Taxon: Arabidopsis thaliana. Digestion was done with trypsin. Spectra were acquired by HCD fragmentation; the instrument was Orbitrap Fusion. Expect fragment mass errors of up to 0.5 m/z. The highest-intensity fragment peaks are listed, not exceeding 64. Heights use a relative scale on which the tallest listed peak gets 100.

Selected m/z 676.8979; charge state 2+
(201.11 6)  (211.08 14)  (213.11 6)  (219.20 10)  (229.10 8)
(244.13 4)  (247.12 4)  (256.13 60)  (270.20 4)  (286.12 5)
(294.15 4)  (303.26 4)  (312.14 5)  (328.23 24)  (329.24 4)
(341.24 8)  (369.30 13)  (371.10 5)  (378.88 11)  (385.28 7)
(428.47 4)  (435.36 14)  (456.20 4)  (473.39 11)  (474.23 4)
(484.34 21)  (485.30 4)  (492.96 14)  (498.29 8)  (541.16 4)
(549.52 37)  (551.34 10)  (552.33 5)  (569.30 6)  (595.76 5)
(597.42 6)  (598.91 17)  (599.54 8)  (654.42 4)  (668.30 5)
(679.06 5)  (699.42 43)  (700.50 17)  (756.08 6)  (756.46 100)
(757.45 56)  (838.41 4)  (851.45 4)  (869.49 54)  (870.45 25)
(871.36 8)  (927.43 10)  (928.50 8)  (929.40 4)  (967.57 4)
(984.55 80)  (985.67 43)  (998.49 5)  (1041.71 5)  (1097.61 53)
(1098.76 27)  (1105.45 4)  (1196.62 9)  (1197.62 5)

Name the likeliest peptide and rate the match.
GVVLDLGPEGIKR
Match probability: 0.99
Lower-ranked matches: none

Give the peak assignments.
[(256.13, "b3"), (286.12, "y2-NH3"), (303.26, "y2"), (341.24, "a4"), (369.30, "b4"), (378.88, "y7²⁺"), (435.36, "y8²⁺"), (473.39, "y4"), (474.23, "y4+i"), (484.34, "b5"), (485.30, "b5+i"), (492.96, "y9²⁺"), (549.52, "y10²⁺"), (597.42, "b6"), (598.91, "y11²⁺"), (654.42, "b7"), (699.42, "y6"), (700.50, "y6+i"), (756.46, "y7"), (757.45, "y7+i"), (851.45, "y8-H2O"), (869.49, "y8"), (870.45, "y8+i"), (967.57, "y9-NH3"), (984.55, "y9"), (985.67, "y9+i"), (1097.61, "y10"), (1098.76, "y10+i"), (1196.62, "y11"), (1197.62, "y11+i")]

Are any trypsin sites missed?
Total missed: 1 (after K12).

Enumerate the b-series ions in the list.
b3, b4, b5, b6 and b7.

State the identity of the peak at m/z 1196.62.
Peak at m/z 1196.62, assigned y11: the last 11 residues (VLDLGPEGIKR), charge 1+.

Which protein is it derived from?
Anthranilate phosphoribosyltransferase, chloroplastic (PAT1, Q02166), residues 232 to 244.